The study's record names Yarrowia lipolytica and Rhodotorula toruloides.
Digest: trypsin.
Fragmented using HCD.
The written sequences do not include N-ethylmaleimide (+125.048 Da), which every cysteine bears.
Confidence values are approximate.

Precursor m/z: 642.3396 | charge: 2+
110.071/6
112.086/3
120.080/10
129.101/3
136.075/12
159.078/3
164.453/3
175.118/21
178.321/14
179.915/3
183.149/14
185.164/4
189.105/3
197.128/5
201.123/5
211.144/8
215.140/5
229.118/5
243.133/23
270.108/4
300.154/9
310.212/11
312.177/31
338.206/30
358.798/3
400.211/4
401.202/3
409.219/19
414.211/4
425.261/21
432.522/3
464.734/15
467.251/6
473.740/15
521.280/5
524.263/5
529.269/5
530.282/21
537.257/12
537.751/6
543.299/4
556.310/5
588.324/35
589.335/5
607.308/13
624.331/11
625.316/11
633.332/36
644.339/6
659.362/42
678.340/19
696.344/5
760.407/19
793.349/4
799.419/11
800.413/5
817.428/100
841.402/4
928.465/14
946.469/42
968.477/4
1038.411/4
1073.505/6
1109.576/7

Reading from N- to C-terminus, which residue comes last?
R (arginine).

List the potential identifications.
[-17.0265]-QLLEGTAYLHR (prob. 99%)

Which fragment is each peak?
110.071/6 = imm(H)
112.086/3 = imm(R-NH3)
120.080/10 = none
129.101/3 = none
136.075/12 = imm(Y)
159.078/3 = int GT
164.453/3 = none
175.118/21 = y1
178.321/14 = none
179.915/3 = none
183.149/14 = none
185.164/4 = none
189.105/3 = none
197.128/5 = a2
201.123/5 = none
211.144/8 = none
215.140/5 = int LE-CO
229.118/5 = none
243.133/23 = int LE
270.108/4 = none
300.154/9 = int LEG
310.212/11 = a3
312.177/31 = y2
338.206/30 = b3
358.798/3 = none
400.211/4 = y7-H2O(2+)
401.202/3 = int LEGT
409.219/19 = y7(2+)
414.211/4 = int YLH
425.261/21 = y3
432.522/3 = none
464.734/15 = y8-H2O(2+)
467.251/6 = b4
473.740/15 = y8(2+)
521.280/5 = y9-H2O(2+)
524.263/5 = none
529.269/5 = none
530.282/21 = y9(2+)
537.257/12 = none
537.751/6 = none
543.299/4 = none
556.310/5 = none
588.324/35 = y4
589.335/5 = none
607.308/13 = b6-H2O
624.331/11 = none
625.316/11 = b6
633.332/36 = precursor-H2O(2+)
644.339/6 = none
659.362/42 = y5
678.340/19 = b7-H2O
696.344/5 = none
760.407/19 = y6
793.349/4 = none
799.419/11 = y7-H2O
800.413/5 = none
817.428/100 = y7
841.402/4 = b8-H2O
928.465/14 = y8-H2O
946.469/42 = y8
968.477/4 = none
1038.411/4 = none
1073.505/6 = none
1109.576/7 = none

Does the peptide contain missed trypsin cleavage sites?
Missed sites: 0.

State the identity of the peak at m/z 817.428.
m/z 817.428 is labelled y7, which refers to the last 7 residues (GTAYLHR), charge 1+.